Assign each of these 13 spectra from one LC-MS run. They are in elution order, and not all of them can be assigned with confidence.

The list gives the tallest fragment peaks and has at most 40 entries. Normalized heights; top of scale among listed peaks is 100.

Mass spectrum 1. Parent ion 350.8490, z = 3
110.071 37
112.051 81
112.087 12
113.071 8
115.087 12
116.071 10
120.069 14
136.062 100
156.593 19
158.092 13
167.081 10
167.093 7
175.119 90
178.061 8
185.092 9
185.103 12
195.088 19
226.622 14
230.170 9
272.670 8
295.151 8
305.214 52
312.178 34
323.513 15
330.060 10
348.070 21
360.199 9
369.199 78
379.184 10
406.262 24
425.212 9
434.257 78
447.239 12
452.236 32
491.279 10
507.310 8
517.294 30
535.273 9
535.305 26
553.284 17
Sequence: no peptide assigned

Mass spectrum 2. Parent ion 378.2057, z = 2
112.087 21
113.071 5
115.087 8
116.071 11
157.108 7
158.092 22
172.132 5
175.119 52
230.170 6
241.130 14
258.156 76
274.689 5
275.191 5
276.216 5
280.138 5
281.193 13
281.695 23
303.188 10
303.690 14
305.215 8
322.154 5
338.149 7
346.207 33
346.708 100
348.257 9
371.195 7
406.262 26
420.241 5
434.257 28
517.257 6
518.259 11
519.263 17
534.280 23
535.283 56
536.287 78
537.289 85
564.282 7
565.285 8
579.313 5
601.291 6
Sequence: not identified

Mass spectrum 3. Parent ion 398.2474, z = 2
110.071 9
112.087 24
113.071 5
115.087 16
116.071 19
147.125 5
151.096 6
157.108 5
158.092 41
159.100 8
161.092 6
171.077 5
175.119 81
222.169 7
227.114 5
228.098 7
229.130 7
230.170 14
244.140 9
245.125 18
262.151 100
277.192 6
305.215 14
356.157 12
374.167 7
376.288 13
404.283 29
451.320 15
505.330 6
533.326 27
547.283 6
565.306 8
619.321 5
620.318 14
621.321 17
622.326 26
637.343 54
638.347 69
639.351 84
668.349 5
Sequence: unknown

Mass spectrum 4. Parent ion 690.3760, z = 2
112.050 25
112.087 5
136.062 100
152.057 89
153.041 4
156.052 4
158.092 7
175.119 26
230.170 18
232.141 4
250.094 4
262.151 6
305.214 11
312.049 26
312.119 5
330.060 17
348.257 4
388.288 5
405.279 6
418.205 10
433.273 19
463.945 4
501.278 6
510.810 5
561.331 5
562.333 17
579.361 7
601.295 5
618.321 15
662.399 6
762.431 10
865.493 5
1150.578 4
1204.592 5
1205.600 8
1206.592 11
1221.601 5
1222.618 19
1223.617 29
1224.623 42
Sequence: (tmtpro)-QVTEPTSSAR
Conf.: 0.75
Peak annotations: 112.087 -> R-NH3 immonium, 158.092 -> y1-NH3, 175.119 -> y1, 305.214 -> whole tag, 405.279 -> a1, 433.273 -> b1, 601.295 -> y6-NH3, 618.321 -> y6, 762.431 -> b4

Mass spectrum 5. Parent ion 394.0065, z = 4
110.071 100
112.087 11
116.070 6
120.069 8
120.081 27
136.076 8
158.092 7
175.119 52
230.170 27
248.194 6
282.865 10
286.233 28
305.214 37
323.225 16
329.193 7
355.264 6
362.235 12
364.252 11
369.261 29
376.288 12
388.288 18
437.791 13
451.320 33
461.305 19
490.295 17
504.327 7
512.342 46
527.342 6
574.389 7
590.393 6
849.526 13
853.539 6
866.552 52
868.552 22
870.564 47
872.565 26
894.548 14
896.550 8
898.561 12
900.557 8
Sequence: unassigned

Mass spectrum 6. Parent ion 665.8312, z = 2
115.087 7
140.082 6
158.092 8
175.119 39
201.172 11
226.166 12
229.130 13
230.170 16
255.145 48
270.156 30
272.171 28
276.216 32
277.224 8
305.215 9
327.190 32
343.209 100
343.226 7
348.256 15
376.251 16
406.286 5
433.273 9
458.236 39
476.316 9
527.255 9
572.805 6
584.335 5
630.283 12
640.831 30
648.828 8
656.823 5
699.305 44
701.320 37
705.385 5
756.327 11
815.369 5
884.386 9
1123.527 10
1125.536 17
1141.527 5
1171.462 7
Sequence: not identified

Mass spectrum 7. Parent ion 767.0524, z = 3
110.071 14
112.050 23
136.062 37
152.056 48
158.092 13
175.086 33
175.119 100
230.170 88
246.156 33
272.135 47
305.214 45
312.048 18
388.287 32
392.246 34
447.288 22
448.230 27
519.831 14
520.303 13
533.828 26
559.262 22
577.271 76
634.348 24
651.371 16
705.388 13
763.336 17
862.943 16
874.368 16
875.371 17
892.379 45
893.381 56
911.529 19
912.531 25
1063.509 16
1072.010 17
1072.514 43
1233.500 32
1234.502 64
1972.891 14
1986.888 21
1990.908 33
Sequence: none found

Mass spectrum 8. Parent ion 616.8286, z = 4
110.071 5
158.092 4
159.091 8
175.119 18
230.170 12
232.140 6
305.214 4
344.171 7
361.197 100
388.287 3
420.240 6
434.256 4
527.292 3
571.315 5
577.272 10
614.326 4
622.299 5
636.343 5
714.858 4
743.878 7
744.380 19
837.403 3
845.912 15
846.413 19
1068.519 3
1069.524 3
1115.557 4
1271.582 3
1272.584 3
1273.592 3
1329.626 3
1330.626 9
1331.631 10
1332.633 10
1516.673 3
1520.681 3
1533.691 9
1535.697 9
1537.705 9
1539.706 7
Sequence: (tmtpro)-EHPYK(tmtpro)EEESISPGTPR
Conf.: 0.85
Modified residues: a TMTpro tag on the N-terminus and a TMTpro tag on K5
Calculated mass: 2463.2891 Da
Precursor error: -1.5 ppm
Explained intensity: 13%
Residues the ladder does not order: P3-I10, P12-P15
Peak annotations: 110.071 -> H immonium, 158.092 -> y1-NH3, 175.119 -> y1, 305.214 -> whole tag, 434.256 -> b1, 527.292 -> y5, 571.315 -> b2, 614.326 -> y6

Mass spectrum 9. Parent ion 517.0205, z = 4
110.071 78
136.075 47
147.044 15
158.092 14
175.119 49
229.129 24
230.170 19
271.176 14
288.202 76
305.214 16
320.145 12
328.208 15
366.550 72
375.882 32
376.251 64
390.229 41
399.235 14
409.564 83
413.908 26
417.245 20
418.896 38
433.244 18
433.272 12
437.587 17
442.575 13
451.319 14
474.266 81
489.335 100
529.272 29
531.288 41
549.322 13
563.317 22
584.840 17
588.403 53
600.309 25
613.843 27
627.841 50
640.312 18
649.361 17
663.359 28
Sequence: unknown

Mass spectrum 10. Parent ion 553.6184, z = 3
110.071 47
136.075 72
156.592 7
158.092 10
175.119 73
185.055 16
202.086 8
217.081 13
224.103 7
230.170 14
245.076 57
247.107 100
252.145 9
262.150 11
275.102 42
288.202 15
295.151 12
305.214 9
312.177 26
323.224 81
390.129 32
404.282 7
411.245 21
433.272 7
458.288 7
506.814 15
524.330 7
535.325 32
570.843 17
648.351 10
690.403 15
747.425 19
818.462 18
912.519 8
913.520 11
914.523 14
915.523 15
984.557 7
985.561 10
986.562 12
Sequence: unidentified

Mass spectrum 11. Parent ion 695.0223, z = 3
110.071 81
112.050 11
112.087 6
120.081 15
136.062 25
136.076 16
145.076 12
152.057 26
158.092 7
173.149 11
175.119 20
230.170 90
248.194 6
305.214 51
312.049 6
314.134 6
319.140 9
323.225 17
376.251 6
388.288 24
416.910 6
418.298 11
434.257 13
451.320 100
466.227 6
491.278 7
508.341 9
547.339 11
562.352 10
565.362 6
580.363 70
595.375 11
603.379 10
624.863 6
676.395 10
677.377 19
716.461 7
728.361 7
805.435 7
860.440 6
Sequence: unassigned

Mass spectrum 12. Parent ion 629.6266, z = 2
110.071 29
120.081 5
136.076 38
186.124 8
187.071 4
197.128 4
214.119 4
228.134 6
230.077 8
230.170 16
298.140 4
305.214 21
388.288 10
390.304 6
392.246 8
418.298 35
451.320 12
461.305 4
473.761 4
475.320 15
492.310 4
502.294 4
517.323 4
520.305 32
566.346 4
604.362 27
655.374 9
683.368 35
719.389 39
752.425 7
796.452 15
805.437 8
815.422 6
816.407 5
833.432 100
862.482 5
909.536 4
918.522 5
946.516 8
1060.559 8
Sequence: unidentified

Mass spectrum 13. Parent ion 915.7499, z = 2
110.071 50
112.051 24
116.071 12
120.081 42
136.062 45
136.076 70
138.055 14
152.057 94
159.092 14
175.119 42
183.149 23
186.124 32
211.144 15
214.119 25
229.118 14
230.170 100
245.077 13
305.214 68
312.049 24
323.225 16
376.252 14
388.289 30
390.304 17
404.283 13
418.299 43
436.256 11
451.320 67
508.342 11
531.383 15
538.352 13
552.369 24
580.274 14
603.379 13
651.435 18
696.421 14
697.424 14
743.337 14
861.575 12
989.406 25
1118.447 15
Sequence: unknown

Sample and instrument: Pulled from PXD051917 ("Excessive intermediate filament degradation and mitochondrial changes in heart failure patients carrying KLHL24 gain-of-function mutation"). The sample was taken from Homo sapiens. The proteins had been digested by trypsin. Fragmentation was carried out by HCD, with Orbitrap Exploris 480 as the instrument.